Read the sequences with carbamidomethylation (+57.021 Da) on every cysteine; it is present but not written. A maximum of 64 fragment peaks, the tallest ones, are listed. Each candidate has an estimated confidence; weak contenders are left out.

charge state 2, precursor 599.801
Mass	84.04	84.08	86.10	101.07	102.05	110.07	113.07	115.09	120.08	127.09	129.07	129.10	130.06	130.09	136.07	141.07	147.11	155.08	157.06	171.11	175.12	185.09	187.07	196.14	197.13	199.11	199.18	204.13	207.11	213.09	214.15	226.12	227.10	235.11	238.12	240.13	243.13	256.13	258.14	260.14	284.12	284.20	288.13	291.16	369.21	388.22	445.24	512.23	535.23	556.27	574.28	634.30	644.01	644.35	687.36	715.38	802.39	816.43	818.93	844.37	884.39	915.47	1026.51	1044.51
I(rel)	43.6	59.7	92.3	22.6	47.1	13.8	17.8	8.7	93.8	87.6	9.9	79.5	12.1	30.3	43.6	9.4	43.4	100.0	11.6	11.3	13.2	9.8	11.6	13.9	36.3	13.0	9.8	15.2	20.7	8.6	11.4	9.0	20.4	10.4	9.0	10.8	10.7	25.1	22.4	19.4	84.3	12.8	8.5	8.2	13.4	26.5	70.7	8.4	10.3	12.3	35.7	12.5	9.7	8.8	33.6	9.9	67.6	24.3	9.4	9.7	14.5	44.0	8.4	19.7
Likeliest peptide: GPEIDIEGPSGK
Confidence: tentative
Other candidates: GPELDIEGPSGK (tentative)
Leucine and isoleucine cannot be told apart here.
Precursor neutral mass: 1197.587 Da
Peaks accounted for for the first candidate: b2 at 155.08, imm(L/I) at 86.10, a2 at 127.09, b3 at 284.12, y1-H2O at 129.10, y5 at 445.24, y8 at 802.39, imm(K-NH3) at 84.08, imm(E) at 102.05, y9 at 915.47, imm(E-H2O) at 84.04, y1 at 147.11, y6 at 574.28, y7 at 687.36, y1-NH3 at 130.09, y4 at 388.22, a3 at 256.13, int. PE at 227.10, y10 at 1044.51, y2 at 204.13, int. PE-CO at 199.11, y6-H2O at 556.27, int. EG at 187.07, int. EI at 243.13, int. PS at 185.09, y10-H2O at 1026.51, b5 at 512.23, y3 at 291.16

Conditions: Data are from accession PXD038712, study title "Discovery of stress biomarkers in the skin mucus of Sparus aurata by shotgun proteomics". Sample: Sparus aurata. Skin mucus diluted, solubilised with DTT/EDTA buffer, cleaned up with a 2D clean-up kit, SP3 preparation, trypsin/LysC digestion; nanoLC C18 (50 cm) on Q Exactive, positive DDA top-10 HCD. Sample details: material: skin mucus; treatment: hypoxia. The digesting enzyme was trypsin. The spectra were recorded on Q Exactive.